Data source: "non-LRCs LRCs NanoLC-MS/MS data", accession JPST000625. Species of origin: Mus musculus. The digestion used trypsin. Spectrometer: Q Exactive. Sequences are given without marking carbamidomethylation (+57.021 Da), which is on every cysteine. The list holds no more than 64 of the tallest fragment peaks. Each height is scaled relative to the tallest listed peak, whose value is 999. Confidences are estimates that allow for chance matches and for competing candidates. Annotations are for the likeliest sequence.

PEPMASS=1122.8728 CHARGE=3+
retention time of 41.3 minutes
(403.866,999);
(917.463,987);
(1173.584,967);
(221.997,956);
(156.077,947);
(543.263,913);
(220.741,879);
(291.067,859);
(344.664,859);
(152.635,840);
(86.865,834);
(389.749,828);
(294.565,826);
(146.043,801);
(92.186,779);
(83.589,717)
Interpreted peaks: no ion series assigned
Interpretation: none found
Neutral mass: 3365.597 Da